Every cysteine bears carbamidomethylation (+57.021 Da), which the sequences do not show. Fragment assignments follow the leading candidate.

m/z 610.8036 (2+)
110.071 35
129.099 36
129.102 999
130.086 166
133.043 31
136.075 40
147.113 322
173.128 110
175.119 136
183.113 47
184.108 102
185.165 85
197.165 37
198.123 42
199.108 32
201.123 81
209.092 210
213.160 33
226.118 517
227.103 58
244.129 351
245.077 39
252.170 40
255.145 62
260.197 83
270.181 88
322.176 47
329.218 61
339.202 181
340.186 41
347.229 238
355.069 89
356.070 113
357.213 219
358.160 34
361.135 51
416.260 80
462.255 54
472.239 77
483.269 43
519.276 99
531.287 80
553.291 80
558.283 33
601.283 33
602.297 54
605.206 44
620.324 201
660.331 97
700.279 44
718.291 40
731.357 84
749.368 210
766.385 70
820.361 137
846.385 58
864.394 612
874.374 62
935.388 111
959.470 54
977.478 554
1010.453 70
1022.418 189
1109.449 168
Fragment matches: 147.11 y1 +K | 260.20 y2 +L | 347.23 y3 +S | 462.26 y4 +N(+0.98) | 519.28 y5 +G | 620.32 y6 +T | 749.37 y7 +E | 864.39 y8 +D | 977.48 y9 +L | 553.29 y10++ +K | 244.13 b2 +DK | 357.21 b3 +L | 472.24 b4 +D | 601.28 b5 +E | 874.37 b8 +TGN(+0.98) | 129.10 y1-H2O | 130.09 y1-NH3 | 731.36 y7-H2O | 846.39 y8-H2O | 959.47 y9-H2O | 226.12 b2-H2O | 227.10 b2-NH3 | 339.20 b3-H2O | 340.19 b3-NH3 | 329.22 a3 | 173.13 internal-SL-CO | 183.11 internal-SL-H2O | 201.12 internal-SL | 245.08 internal-DE | 358.16 internal-LDE | 361.14 internal-TGN(+0.98)S
Likeliest peptide: DKLDETGN(+0.98)SLK
Match confidence: confident, 99%
Mods: deamidation on N8 | Chemical formula: C50H85N13O22 | Calculated monoisotopic mass: 1219.5932 Da | Matched intensity: 70% | Bond coverage: 10 of 10 | Source protein: DNA topoisomerase 2-alpha (TOP2A, P11388) | Residues: 277-287 | Neutral mass: 1219.593 Da | Residues whose order the peaks leave open: none

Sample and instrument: This sample is of Homo sapiens origin. Sample conditions: clinical group: histologically normal; time: adult; material: ovary; extract: SDS-PAGE gel protein fractionation; method: gel fractionation, LTQ Orbitrap Elite; fraction: 06. The enzyme used for digestion was trypsin. Spectra were acquired by HCD fragmentation.